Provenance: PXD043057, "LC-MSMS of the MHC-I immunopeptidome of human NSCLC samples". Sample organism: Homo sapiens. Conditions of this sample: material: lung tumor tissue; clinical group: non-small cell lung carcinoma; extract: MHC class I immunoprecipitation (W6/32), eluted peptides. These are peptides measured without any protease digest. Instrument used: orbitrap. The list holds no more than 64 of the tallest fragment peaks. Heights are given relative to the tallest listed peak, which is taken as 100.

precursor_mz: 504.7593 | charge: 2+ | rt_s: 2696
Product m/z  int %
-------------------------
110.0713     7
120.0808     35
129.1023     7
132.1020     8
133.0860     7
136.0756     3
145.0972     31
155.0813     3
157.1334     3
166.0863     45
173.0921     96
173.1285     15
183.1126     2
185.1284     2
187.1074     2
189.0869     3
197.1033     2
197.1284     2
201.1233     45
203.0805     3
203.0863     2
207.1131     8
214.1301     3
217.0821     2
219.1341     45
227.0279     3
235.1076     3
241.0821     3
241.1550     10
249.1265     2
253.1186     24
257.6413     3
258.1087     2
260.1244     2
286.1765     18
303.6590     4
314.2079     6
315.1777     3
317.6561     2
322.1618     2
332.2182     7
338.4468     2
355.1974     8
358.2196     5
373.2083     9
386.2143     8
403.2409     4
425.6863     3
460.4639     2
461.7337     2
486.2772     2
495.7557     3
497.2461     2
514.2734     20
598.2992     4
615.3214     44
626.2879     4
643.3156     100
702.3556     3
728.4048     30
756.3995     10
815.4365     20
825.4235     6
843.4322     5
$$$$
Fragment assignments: b6 at 643.3156 | y1 at 166.0863 | a6 at 615.3214 | imm. F at 120.0808 | a7 at 728.4048 | y2 at 253.1186 | b5 at 514.2734 | a8 at 815.4365 | b7 at 756.3995 | b4 at 386.2143 | b8-H2O at 825.4235 | a4 at 358.2196 | b8 at 843.4322 | b6-NH3 at 626.2879 | b2 at 214.1301 | b5 2+ at 257.6413 | p-H2O 2+ at 495.7557 | b3 at 315.1777 | y2-H2O at 235.1076 | b6 2+ at 322.1618 | a5 at 486.2772 | b5-NH3 at 497.2461 | b5-NH3 2+ at 249.1265 | b2-NH3 at 197.1033
Best hit: GRTAQELSF [very high]
Mods: none; Chemical formula: C43H69N13O15; Calculated monoisotopic mass: 1007.5036 Da; Precursor mass error: +0.4 ppm; Share of listed intensity explained: 49%; From protein: Rho GTPase-activating protein 4 (ARHGAP4, P98171); Protein's organism: Homo sapiens; Precursor neutral mass: 1007.504 Da